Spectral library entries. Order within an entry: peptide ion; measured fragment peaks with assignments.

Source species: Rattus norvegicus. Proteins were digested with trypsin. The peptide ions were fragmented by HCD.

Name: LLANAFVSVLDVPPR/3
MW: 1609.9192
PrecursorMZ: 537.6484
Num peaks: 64
101.0599 199
109.0649 240
111.0440 67
111.0805 102
113.0598 267
115.0755 287
119.0852 59
120.0812 248 imm. F
121.1014 67
123.0417 87
123.0806 341
125.0596 179
127.0757 90
131.0703 98
137.0953 61
139.0752 98
141.0904 85
149.0446 101
156.0772 76
157.0863 67
165.0912 93
169.0860 346
175.1193 61 y1+
179.1066 75
183.1024 68
185.1167 86 y3++
187.1088 92 internal VS
199.1806 250 a2+
201.1229 57 internal LD-CO
209.0784 62
223.0631 100
227.1752 94 b2+
229.1194 65 internal LD
239.0947 66
261.1599 199
270.6424 84
279.1713 96
281.0501 94
299.0622 999
301.0604 186
355.0680 71
359.0261 77
369.2249 998 y3+
399.7293 97
415.0371 341
417.0346 97
468.2930 903 y4+
483.2893 85 b5+
503.1100 77
539.2806 206
540.2796 320
583.3194 918 y5+
607.3106 61
613.3297 65 b6-NH3+
630.3580 104 b6+
651.3887 74
683.2671 58
696.4074 381 y6+
697.4009 197
795.4634 60 y7+
798.4459 247 b8-H2O+
882.4974 238 y8+
936.4882 102
1003.6429 59
Est. probability: 99%

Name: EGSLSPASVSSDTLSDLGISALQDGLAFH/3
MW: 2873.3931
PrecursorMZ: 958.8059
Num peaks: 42
110.9736 74
113.0605 63
123.0415 83
123.0804 91
137.0573 56
156.0769 240 y1+
157.0370 54
164.8964 59
201.1240 90 internal SL
209.0792 100
252.6358 54
303.1475 99 y2+
311.1261 112
373.1741 67 internal SDLG
374.1823 265 y3+
387.1875 80 b4+
438.1976 73
456.2091 270 b5-H2O+
474.2193 342 b5+
544.2873 253 y5+
642.3058 102 b7+
657.3181 107
659.3149 329 y6+
706.2889 68
770.3500 211 y7-NH3+
787.3707 338 y7+
804.0429 77
810.3936 97 b9-H2O+
828.4124 134 b9+
829.3979 105
843.3914 92
852.4068 112
900.4572 567 y8+
960.5054 67
971.4957 474 y9+
1058.5265 999 y10+
1060.5012 134
1172.6345 178
1173.6034 72
1228.6316 545 y12+
1230.5880 234
1533.6986 115 b16+
Est. probability: 99%

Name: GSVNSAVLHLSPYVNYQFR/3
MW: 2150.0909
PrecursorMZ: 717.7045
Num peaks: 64
110.0717 143 imm. H
117.0661 140 a2+
120.0810 410 imm. F
136.0758 557 imm. Y
145.0609 185 b2+
147.1131 158
175.1191 150 y1+
203.1182 186
214.1189 293 internal VN
226.1190 508 b3-H2O+
246.1815 216
251.1218 618
251.1499 150 internal LH
279.1175 564
283.1440 299
350.1532 740
358.1626 215
443.2502 155
448.2063 152
471.2443 354
474.2926 185
488.7188 137
510.7950 343
543.7732 433 y8++
560.2794 369
570.3126 249
606.2531 144
613.3070 199 y4+
621.3747 147
659.3474 181
674.3776 140
705.3125 195
710.3740 136
712.3610 279 y11++
719.8932 187
727.3518 581 y5+
743.4329 156
769.4047 132
804.3925 174
818.4359 158 y13++
822.4363 298
826.4213 323 y6+
830.4656 202
853.9578 254 y14++
854.4567 322 y14++ iso1
897.4731 552 y15++
905.4479 222
917.4885 245
945.9853 299 y16-NH3++
951.4539 327
954.4924 999 y16++
974.5156 894
989.4896 167 y7+
1004.5286 208
1020.5847 511
1065.5640 181 b11+
1086.5393 875 y8+
1087.5649 780
1089.5168 158
1090.5156 167
1158.6414 540
1173.5710 534 y9+
1286.6576 313 y10+
1423.6989 151
Est. probability: 99%

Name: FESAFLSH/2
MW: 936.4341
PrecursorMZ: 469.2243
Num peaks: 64
102.0553 86 imm. E
103.0546 24
110.0714 121 imm. H
120.0809 999 imm. F
129.1023 142
136.0756 204
145.1012 20
147.1133 98
155.1178 23
156.0766 226 y1+
173.1280 76 internal LS-CO
175.1189 42
178.0535 23
183.1125 24 internal LS-H2O
183.1490 25
186.0912 72
200.1395 105
201.1238 104 internal LS
215.1386 22
225.0982 51 y2-H2O+
228.1352 22
231.1128 169
235.1078 208
243.1088 279 y2+
243.1321 31 y4-H2O++
249.1231 605 a2+
261.1560 52
263.1018 27
277.1180 227 b2+
294.1813 70
306.1445 65 internal SAF
316.1646 21
346.1404 50 b3-H2O+
356.1913 72 y3+
364.1529 20 b3+
411.2320 57
431.2586 23
441.2170 73
445.1200 391
445.2364 203
445.5746 113
462.2707 105
471.1672 20
503.2570 105 y4+
508.2681 27
524.8204 25
560.3033 89
572.2571 64
574.2861 20
574.3636 25
595.2897 71
597.2495 61
603.3523 27
606.3342 100
619.3119 22
659.2899 126
661.3305 315 y6+
673.3851 90
712.3577 45
728.3578 21
735.3830 67
772.3560 22 y7-H2O+
790.3715 67 y7+
822.4235 109
Est. probability: 99%